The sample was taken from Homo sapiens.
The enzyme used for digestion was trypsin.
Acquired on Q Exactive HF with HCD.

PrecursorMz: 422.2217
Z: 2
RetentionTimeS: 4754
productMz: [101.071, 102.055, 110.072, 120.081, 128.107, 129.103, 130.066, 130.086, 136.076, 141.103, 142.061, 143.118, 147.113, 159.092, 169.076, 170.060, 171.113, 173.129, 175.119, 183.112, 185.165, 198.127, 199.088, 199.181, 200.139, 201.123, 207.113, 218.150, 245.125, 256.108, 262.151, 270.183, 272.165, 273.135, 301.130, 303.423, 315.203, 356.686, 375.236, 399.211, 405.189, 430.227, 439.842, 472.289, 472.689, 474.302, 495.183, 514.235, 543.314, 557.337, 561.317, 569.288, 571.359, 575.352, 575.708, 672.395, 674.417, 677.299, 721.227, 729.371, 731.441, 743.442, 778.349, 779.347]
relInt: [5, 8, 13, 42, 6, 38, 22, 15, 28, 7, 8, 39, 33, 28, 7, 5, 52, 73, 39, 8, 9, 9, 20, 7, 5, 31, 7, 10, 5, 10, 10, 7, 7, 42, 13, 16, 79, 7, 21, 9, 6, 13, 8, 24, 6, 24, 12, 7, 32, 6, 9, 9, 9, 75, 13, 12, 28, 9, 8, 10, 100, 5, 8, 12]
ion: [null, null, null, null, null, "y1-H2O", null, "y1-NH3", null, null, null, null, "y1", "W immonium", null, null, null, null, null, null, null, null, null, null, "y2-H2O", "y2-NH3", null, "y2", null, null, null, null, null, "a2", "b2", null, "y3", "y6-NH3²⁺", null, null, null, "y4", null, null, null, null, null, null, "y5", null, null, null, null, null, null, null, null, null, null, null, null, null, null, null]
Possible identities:
1) NWLDPAK: 99%
Modifications: none
Formula: C39H58N10O11
Precursor error: +0.2 ppm
Matched intensity: 28%
Backbone bonds with an ion: 5 of 6
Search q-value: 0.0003
Precursor neutral mass: 842.429 Da
Order not fixed by the main ion series: N1-W2
Further peaks fit a co-eluting peptide: IGVTVLSR (2+), giving b2 171.113, y1 175.119, y2 262.151, b3 270.183, y3 375.236, y4 474.302, y5 575.352, y6 674.417, y7 731.441